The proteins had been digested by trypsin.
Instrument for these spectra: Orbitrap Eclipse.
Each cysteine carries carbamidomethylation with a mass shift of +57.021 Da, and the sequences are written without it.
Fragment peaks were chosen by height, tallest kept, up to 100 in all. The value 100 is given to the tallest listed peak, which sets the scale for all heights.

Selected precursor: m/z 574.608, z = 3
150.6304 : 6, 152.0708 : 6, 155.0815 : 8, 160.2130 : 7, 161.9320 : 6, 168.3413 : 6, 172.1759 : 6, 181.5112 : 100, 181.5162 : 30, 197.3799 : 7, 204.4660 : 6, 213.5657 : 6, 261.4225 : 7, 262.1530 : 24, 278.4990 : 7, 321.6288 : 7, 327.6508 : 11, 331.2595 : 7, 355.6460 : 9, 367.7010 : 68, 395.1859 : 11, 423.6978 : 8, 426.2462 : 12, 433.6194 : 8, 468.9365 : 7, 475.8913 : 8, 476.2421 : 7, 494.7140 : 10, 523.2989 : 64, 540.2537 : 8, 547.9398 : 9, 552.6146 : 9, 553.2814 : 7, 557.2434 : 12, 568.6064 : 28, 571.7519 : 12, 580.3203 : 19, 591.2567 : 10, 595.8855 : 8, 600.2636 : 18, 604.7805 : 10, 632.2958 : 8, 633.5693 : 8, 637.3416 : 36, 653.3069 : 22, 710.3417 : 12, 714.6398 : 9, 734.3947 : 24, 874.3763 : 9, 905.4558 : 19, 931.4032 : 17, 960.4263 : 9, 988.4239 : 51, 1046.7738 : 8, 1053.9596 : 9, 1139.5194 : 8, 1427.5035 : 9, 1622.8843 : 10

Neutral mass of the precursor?
In daltons, 1720.802, from (m/z − 1.00728) × 3.

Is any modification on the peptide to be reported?
Nope.

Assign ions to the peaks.
y4 at 426.2462 | y5 at 523.2989 | y5(2+) at 262.1530 | y6 at 580.3203 | y7 at 637.3416 | y8 at 734.3947 | y8(2+) at 367.7010 | y11 at 905.4558 | b7 at 557.2434 | b8(2+) at 327.6508 | b10 at 874.3763 | b11 at 931.4032 | b12 at 988.4239 | b12(2+) at 494.7140 | b14(2+) at 571.7519 | b15(2+) at 600.2636 | b15-H2O(2+) at 591.2567 | a12 at 960.4263 | p-H2O(3+) at 568.6064 | GP internal at 155.0815

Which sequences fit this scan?
GDRGGGGPYGGGPGGPPPGR
Match confidence: very strong

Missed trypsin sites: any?
1, namely after R3.